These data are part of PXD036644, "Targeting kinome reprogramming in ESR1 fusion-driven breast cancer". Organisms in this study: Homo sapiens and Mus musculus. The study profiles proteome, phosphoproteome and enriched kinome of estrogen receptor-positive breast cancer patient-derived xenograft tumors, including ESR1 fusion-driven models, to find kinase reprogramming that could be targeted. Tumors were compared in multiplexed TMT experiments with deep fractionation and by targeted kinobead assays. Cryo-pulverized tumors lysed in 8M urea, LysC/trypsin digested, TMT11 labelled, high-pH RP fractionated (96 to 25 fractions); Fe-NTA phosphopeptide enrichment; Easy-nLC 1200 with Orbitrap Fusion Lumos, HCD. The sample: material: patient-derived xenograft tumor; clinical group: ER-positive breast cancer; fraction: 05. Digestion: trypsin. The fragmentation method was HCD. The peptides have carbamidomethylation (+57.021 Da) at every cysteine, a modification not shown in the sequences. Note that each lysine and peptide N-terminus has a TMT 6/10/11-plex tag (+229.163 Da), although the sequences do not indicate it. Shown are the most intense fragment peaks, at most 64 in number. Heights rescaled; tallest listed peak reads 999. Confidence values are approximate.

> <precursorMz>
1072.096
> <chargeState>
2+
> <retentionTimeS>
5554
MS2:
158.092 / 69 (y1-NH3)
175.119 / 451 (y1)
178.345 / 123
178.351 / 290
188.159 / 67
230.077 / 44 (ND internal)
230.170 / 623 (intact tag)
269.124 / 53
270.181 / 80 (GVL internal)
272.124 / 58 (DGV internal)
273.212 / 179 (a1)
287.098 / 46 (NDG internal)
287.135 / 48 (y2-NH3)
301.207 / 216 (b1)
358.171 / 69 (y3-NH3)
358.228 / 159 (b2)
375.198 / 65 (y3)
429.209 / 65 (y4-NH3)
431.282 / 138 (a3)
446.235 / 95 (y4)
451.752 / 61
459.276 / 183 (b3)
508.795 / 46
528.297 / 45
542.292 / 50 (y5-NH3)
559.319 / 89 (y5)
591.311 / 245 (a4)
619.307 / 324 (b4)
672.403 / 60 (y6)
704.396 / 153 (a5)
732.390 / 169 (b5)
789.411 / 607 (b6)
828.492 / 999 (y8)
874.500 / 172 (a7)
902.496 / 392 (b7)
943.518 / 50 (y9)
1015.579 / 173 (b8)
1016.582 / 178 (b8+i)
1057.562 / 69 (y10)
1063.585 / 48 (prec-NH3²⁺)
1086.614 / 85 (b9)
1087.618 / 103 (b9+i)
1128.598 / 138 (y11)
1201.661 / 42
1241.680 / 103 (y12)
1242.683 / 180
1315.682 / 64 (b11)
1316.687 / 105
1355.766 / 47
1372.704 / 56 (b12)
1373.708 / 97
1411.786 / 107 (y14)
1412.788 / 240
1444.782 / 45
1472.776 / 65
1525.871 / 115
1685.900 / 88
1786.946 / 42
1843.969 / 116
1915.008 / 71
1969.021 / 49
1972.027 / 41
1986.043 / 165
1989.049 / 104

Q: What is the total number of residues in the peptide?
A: 19 residues.

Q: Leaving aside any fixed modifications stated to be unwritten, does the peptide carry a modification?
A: No, there is none to report.

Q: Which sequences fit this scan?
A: AGTCLGILANDGVLLAAER
Conf.: 90%
Could also be: none

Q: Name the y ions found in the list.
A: y1, y3, y4, y5, y6, y8, y9, y10, y11, y12 and y14.